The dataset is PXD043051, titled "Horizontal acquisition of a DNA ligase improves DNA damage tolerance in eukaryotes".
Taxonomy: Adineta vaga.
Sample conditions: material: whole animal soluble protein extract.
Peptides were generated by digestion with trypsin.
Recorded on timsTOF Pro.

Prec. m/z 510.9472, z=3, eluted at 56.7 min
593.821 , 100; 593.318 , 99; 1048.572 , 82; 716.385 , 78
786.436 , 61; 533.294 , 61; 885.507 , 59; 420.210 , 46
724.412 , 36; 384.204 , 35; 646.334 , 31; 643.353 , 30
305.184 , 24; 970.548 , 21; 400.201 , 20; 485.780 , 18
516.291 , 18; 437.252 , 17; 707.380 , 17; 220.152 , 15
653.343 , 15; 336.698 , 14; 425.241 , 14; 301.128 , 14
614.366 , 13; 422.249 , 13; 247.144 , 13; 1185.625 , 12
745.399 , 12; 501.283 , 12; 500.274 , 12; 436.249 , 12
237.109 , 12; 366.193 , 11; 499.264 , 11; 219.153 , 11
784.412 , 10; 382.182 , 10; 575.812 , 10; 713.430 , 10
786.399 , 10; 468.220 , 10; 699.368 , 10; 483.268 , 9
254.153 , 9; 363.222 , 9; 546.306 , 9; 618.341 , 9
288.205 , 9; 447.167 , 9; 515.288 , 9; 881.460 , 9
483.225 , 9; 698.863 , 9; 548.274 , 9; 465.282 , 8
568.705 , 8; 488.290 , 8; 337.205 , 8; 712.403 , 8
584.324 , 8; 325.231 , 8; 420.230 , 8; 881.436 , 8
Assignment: VFVHYVGT[-18.0106]LLDGTK
Probability: 80%
Not ruled out: something else - 20%
Precursor neutral mass: 1529.820 Da
Fragment ions:
y11^2+ iso1 593.821
y11^2+ 593.318
y10 1048.572
y13^2+ 716.385
y8 786.436
y5 533.294
y9 885.507
y4 420.210
internal-FVH 384.204
b5 646.334
y3 305.184
internal-VHY 400.201
y13-18^2+ 707.380
internal-T[-18.0106]LLD 425.241
internal-HY 301.128
b2 247.144
y11 1185.625
b6 745.399
internal-VHYV 499.264
a2 219.153
b7-18 784.412
b4 483.268
a5 618.341
y5-18 515.288